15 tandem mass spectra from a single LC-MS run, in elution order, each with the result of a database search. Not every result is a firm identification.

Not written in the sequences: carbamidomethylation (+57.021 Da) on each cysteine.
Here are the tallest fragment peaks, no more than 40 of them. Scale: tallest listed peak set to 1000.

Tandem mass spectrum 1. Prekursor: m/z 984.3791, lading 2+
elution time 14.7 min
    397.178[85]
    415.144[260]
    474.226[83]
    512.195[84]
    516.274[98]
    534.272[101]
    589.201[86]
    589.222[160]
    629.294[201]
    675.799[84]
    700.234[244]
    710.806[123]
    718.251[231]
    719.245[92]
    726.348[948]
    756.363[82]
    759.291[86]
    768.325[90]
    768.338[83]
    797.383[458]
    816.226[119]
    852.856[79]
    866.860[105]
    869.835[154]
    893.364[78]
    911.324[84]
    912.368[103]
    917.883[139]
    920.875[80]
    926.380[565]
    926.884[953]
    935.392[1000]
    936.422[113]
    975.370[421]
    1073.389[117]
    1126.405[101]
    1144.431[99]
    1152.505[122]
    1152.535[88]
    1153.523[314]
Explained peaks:
  629.29 y5
  726.35 y6 +P
  797.38 y7 +A
  816.23 b7
  474.23 y4-H2O
  675.80 y12-H3PO4^2
  759.29 y13-H2O^2
  415.14 b4-H2O
  589.20 b6-H3PO4
  718.25 b7-H3PO4
  1073.39 b10-H3PO4
  1144.43 b11-H3PO4
  935.39 parent-H3PO4^2
  975.37 parent-H2O^2
Proposed peptide: ETSDSS[Phospho]EPEEAPHTTDR
Confidence: 0.70
Close rivals: ETSDS[Phospho]SEPEEAPHTTDR [0.10]; ETS[Phospho]DSSEPEEAPHTTDR [0.05]
The site of the modification is ambiguous.
Species: Homo sapiens
Observed mass: 1966.744 Da

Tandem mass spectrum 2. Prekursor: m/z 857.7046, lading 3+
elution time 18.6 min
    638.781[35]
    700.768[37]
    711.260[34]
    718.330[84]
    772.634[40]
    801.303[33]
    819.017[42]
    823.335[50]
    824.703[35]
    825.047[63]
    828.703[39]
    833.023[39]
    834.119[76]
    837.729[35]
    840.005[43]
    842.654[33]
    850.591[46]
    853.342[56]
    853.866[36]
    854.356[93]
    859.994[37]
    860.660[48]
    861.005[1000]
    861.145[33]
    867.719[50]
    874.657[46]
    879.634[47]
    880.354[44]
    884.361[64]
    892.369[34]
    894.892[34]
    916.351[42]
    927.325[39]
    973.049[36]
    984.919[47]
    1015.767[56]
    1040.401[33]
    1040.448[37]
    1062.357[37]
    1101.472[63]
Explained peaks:
  984.92 y17^2
  718.33 b6
  638.78 b11^2
  1101.47 b20-H3PO4^2
  825.05 parent-H3PO4^3
Proposed peptide: RHPPDDDLSQDSPEQEASKS[Phospho]PR
Confidence: 0.35
Close rivals: RHPPDDDLSQDS[Phospho]PEQEASKSPR [0.10]; RHPPDDDLSQDSPEQEAS[Phospho]KSPR [0.10]
The site of the modification is ambiguous.
Observed mass: 2570.092 Da

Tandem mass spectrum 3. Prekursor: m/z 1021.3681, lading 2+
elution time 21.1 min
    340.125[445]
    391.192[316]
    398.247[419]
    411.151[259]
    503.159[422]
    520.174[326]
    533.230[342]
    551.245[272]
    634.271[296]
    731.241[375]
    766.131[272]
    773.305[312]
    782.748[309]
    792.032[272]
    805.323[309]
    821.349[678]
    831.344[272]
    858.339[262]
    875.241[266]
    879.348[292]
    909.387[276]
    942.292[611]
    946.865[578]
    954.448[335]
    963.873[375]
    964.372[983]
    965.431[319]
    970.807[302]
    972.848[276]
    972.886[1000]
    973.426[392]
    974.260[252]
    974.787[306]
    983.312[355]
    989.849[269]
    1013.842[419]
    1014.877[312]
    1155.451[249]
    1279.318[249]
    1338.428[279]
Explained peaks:
  391.19 y3 +SER
  634.27 y6 +GEG
  551.25 b5
  533.23 b5-H2O
Proposed peptide: TSFSQEQSCDS[Phospho]AGEGSER
Confidence: 0.45
Close rivals: TSFSQEQS[Phospho]CDSAGEGSER [0.10]
The site of the modification is ambiguous.
Observed mass: 2040.722 Da

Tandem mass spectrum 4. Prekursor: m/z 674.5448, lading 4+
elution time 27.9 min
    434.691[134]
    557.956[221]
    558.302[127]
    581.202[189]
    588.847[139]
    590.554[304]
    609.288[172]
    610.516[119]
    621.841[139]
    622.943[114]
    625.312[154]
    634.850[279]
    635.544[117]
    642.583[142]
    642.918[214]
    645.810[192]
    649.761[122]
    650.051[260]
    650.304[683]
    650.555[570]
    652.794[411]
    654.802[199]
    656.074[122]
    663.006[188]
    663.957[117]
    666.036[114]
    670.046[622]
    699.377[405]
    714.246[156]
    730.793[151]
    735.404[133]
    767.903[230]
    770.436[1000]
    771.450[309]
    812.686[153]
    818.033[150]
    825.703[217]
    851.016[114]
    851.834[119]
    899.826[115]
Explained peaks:
  770.44 y7
  634.85 y11^2
  699.38 y12^2 +E
  767.90 y13^2 +H
  557.96 y14^3 +H
  625.31 y16^3 +SD
  663.01 y17^3 +L
  581.20 b10^2
  714.25 b12^2 +HE
  642.58 b16^3
  650.05 parent-H3PO4^4
  670.05 parent-H2O^4
  642.92 b16^3 M+1
  650.30 parent-H3PO4^4 M+1
  650.56 parent-H3PO4^4 M+2
Proposed peptide: S[Phospho]HSDSDLSDHHEPICKPGLELNK
Confidence: 0.65
Close rivals: SHS[Phospho]DSDLSDHHEPICKPGLELNK [0.10]; SHSDS[Phospho]DLSDHHEPICKPGLELNK [0.05]
The site of the modification is ambiguous.
Species: Homo sapiens
Observed mass: 2694.150 Da

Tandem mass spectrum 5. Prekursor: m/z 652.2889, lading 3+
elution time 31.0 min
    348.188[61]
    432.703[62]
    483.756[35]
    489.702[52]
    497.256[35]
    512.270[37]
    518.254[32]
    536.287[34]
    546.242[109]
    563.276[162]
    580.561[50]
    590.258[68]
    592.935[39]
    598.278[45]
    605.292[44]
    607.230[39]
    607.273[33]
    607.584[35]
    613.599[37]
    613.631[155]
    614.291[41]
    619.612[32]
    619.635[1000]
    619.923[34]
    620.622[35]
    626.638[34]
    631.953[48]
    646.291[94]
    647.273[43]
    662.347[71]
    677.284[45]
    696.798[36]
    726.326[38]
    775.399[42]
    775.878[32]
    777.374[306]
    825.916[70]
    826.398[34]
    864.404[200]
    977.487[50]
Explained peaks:
  348.19 y4
  563.28 y6 +SQ
  662.35 y7 +V
  777.37 y8 +D
  864.40 y9 +S
  432.70 y9^2
  977.49 y10 +L
  775.40 y15^2
  825.92 y16^2 +T
  489.70 b8^2
  546.24 b9^2 +L
  647.27 b11^2 +SD
  696.80 b12^2 +V
  497.26 b9-H3PO4^2
  598.28 b11-H3PO4^2
  619.64 parent-H3PO4^3
  646.29 parent-H2O^3
Proposed peptide: S[Phospho]HTSLKDELSDVSQGGSK
Confidence: 0.85
Precursor mass error: -11.9 ppm
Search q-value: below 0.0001
Observed mass: 1953.845 Da

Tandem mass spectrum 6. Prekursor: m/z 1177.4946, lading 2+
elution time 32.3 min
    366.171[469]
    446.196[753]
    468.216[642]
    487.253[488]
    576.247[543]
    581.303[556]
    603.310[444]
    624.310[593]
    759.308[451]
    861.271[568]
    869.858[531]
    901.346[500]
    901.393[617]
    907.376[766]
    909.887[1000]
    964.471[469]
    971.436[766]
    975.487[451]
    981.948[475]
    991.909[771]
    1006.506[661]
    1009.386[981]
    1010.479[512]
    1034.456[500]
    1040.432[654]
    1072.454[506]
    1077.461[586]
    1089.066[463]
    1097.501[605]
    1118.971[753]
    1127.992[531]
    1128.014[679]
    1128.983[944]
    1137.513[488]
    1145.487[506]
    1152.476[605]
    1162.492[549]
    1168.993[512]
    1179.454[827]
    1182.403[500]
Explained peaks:
  468.22 y4
  581.30 y5 +L
  981.95 b20-H3PO4^2
  1168.99 parent-NH3^2
Proposed peptide: S[Phospho]HS[Phospho]PAHASNVGSPLSSPLSSM[Oxidation]K
Confidence: 0.15
Close rivals: S[Phospho]HSPAHAS[Phospho]NVGSPLSSPLSSM[Oxidation]K [0.15]; S[Phospho]HSPAHASNVGS[Phospho]PLSSPLSSM[Oxidation]K [0.15]; S[Phospho]HSPAHASNVGSPLSS[Phospho]PLSSM[Oxidation]K [0.05]
The site of the modification is ambiguous.
Observed mass: 2352.975 Da

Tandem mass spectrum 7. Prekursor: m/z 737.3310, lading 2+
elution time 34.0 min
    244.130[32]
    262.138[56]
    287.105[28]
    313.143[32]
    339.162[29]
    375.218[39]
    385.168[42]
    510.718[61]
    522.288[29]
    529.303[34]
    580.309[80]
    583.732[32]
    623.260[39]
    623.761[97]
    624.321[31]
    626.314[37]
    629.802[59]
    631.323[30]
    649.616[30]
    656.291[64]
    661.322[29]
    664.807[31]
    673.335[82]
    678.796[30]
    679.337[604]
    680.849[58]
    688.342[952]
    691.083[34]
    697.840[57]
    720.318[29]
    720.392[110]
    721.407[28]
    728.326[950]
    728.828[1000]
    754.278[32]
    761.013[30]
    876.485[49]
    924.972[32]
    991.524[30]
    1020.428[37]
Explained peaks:
  262.14 y2 +DK
  375.22 y3 +L
  522.29 y4 +F
  720.39 y6 +PT
  876.49 y7 +R
  991.52 y8 +D
  754.28 b6
  244.13 y2-H2O
  580.31 y10-H3PO4^2
  385.17 b4-H3PO4
  656.29 b6-H3PO4
  688.34 parent-H3PO4^2
  728.33 parent-H2O^2
  728.83 parent-NH3^2
Proposed peptide: ESS[Phospho]VDRPTFLDK
Confidence: 0.80
Close rivals: ES[Phospho]SVDRPTFLDK [0.20]
The site of the modification is ambiguous.
Species: Homo sapiens
Observed mass: 1472.647 Da

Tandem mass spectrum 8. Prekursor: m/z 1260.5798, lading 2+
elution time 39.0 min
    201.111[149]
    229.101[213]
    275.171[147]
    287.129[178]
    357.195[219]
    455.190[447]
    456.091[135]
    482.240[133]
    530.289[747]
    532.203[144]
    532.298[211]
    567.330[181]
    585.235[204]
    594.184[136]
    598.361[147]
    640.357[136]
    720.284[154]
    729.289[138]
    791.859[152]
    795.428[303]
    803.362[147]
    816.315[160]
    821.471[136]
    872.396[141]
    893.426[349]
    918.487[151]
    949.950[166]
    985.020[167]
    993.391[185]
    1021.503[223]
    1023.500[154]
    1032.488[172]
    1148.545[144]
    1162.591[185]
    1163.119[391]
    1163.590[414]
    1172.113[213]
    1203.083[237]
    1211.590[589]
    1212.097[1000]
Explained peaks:
  275.17 y2 +QK
  530.29 y5 +PAS
  893.43 y8 +PVS[Phospho]
  455.19 b4
  1021.50 b9
  795.43 y8-H3PO4
  1211.59 parent-H3PO4^2
  357.20 internal PMK
  567.33 internal PMKPI
  1212.10 parent-H3PO4^2 M+1
Proposed peptide: [Gln->pyro-Glu]-QSQQPMKPIS[Phospho]PVKDPVS[Phospho]PASQK
Confidence: 0.60
Observed mass: 2519.145 Da

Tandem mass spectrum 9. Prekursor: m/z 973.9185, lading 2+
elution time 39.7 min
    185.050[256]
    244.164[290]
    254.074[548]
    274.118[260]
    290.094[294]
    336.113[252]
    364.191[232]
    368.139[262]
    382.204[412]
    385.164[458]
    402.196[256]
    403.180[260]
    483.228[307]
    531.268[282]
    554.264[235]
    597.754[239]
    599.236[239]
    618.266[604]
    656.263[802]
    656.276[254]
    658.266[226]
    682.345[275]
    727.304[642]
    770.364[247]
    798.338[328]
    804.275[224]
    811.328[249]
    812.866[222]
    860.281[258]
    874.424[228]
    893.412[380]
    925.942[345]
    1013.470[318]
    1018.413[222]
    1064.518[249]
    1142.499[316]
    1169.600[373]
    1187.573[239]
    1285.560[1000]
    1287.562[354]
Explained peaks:
  244.16 y2 +PK
  599.24 y5 +TSS[Phospho]
  656.26 y6 +G
  727.30 y7 +A
  798.34 y8 +A
  1285.56 y13
  290.09 b3 +DSS
  403.18 b4 +L
  893.41 y9-H2O
  1187.57 y13-H3PO4
  385.16 b4-H2O
  1018.41 b10-H2O
Proposed peptide: DSSLCVSGETLAAGTSS[Phospho]PK
Confidence: 0.75
Close rivals: DSSLCVSGETLAAGTS[Phospho]SPK [0.15]
The site of the modification is ambiguous.
Species: Homo sapiens
Observed mass: 1945.822 Da

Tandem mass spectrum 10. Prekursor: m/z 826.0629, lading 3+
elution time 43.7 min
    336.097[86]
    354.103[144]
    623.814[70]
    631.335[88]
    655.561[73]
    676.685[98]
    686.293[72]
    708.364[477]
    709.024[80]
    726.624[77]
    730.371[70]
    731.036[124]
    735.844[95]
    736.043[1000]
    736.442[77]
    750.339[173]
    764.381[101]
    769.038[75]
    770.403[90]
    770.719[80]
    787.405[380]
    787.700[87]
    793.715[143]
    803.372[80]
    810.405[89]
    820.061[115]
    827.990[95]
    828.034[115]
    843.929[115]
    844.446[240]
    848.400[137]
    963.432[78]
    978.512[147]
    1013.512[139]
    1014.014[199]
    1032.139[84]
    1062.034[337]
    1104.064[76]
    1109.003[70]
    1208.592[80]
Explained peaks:
  978.51 y8
  631.34 y11^2 +SPV
  843.93 y15^2
  1013.51 y18^2 +PNQ
  1062.03 y19^2 +P
  354.10 b3 +ATT[Phospho]
  1109.00 b20^2
  336.10 b3-H2O
  820.06 parent-H2O^3
  1014.01 y18^2 M+1
Proposed peptide: ATT[Phospho]PPNQGRPDSPVYANLQELK
Confidence: 0.65
Close rivals: AT[Phospho]TPPNQGRPDSPVYANLQELK [0.25]
The site of the modification is ambiguous.
Species: Homo sapiens
Observed mass: 2475.167 Da

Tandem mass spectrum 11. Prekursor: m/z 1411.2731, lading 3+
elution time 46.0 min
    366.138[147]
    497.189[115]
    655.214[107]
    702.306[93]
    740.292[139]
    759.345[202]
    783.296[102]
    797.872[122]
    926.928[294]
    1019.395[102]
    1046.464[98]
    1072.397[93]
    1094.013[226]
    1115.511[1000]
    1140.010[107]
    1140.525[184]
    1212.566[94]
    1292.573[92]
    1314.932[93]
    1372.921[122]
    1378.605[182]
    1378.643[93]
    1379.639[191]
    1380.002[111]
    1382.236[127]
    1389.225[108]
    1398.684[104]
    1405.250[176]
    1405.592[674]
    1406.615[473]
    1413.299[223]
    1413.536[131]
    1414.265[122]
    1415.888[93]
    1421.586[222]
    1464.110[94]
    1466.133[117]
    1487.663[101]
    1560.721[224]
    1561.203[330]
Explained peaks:
  1046.46 y9
  926.93 y16^2
  1140.01 y20^2
  759.35 b7
  702.31 y6-NH3
  1378.61 parent-H3PO4^3
  1405.25 parent-H2O^3
  1405.59 parent-NH3^3
Proposed peptide: EKDAESVECPDADS[Phospho]LNIPDVDEEGYSIKPETNQNDTK
Confidence: 0.40
Close rivals: EKDAES[Phospho]VECPDADSLNIPDVDEEGYSIKPETNQNDTK [0.15]
The site of the modification is ambiguous.
Observed mass: 4230.797 Da

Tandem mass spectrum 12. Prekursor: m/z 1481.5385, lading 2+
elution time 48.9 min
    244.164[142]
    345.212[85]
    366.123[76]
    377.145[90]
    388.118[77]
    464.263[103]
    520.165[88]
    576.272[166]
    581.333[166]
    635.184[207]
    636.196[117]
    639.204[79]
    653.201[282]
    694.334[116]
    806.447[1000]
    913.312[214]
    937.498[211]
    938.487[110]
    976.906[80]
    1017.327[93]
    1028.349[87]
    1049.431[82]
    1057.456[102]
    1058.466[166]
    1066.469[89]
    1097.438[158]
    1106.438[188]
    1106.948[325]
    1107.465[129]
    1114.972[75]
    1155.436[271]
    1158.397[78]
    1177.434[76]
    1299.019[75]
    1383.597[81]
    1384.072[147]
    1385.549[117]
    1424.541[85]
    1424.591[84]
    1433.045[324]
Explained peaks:
  244.16 y2 +PK
  345.21 y3 +T
  581.33 y5 +VH
  806.45 y7 +PQ
  937.50 y8 +M
  1155.44 y18^2
  653.20 b6
  913.31 b8 +PY
  1028.35 b9 +D
  464.26 y4-H2O
  1106.44 y18-H3PO4^2
  520.17 b5-H2O
  635.18 b6-H2O
  1106.95 y18-H3PO4^2 M+1
Proposed peptide: DGDSYDPYDFS[Phospho]DT[Phospho]EEEMPQVHTPK
Confidence: 0.80
Close rivals: DGDSYDPY[Phospho]DFS[Phospho]DTEEEMPQVHTPK [0.05]
The site of the modification is ambiguous.
Species: Homo sapiens
Observed mass: 2961.062 Da

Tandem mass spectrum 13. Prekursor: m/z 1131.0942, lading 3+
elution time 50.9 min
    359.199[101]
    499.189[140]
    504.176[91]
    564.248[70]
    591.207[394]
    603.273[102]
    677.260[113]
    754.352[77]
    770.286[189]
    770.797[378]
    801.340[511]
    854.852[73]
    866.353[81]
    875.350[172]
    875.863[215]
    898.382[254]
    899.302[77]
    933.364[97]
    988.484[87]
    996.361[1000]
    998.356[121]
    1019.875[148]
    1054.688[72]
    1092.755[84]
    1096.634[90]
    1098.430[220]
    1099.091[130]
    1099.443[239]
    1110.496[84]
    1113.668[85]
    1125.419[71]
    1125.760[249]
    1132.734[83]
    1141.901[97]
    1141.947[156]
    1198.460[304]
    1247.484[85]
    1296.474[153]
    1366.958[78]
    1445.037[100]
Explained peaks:
  359.20 y3 +SPR
  603.27 y5 +ED
  899.30 y7 +S[Phospho]E
  996.36 y8 +P
  677.26 y11^2 +EDL
  770.29 y13^2 +GE
  875.35 y15^2 +PL
  504.18 b4
  591.21 b5 +S
  801.34 b7 +PL
  898.38 y8-H3PO4
  866.35 y15-H2O^2
  1098.43 parent-H3PO4^3
  1125.42 parent-NH3^3
  1125.76 parent-NH3^3 M+1
Proposed peptide: MQEDSPLGGGS[Phospho]SGEDDPLGEEDLPS[Phospho]EEDSPR
Confidence: 0.35
Close rivals: MQEDSPLGGGSS[Phospho]GEDDPLGEEDLPS[Phospho]EEDSPR [0.30]; MQEDS[Phospho]PLGGGSSGEDDPLGEEDLPS[Phospho]EEDSPR [0.10]; MQEDSPLGGGS[Phospho]SGEDDPLGEEDLPSEEDS[Phospho]PR [0.05]
The site of the modification is ambiguous.
Species: Homo sapiens
Observed mass: 3390.261 Da

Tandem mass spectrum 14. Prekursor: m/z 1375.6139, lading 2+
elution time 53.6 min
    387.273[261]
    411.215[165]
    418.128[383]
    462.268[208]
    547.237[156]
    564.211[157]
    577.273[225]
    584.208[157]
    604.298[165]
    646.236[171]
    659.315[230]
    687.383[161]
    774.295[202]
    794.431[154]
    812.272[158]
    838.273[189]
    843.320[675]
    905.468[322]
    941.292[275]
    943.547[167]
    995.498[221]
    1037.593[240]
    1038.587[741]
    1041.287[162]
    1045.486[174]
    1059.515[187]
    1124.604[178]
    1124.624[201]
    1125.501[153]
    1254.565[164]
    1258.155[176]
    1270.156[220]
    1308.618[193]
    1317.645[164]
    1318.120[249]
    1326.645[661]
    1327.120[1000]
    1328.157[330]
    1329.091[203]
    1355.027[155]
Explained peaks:
  462.27 y4
  687.38 y6 +PQ
  1037.59 y9 +PPR
  1124.62 y10 +S
  905.47 y17^2
  418.13 b3 +[Acetyl]-MED
  646.24 b5 +LD
  774.30 b6 +Q
  941.29 b7 +S[Phospho]
  843.32 b7-H3PO4
  1326.65 parent-H3PO4^2
Proposed peptide: [Acetyl]-MEDLDQS[Phospho]PLVSSSDSPPRPQPAFK
Confidence: 0.80
Observed mass: 2749.213 Da

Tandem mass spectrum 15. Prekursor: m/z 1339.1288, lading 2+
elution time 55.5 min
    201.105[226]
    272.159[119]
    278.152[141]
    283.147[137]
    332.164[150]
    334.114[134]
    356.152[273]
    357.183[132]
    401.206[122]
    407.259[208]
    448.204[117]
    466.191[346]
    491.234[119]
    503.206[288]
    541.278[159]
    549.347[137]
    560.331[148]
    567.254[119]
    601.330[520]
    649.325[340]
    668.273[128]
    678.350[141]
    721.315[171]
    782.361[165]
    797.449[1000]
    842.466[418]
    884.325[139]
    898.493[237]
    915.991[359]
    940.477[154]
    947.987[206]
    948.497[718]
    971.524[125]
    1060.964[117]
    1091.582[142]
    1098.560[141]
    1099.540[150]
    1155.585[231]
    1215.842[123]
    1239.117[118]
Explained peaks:
  401.21 y3 +EPR
  601.33 y5 +SI
  797.45 y7 +PV
  898.49 y8 +T
  1098.56 y10 +EA
  1155.59 y11 +G
  947.99 y18^2
  503.21 b5
  915.99 y18-CH4SO^2
  356.15 b4-H2O
  782.36 b8-H3PO4
  1091.58 b11-H3PO4
  407.26 internal PPVL
Proposed peptide: TNSAEVT[Phospho]PPVLSVM[Oxidation]GEATPVSIEPR
Confidence: 0.75
Close rivals: TNSAEVTPPVLS[Phospho]VM[Oxidation]GEATPVSIEPR [0.10]
The site of the modification is ambiguous.
Species: Homo sapiens
Observed mass: 2676.243 Da

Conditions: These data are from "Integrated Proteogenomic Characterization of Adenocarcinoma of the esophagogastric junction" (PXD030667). The sample originates from Homo sapiens. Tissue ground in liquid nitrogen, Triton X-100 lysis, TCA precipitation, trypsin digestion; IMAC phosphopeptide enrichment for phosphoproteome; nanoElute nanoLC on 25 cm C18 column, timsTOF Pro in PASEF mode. The digesting enzyme was trypsin.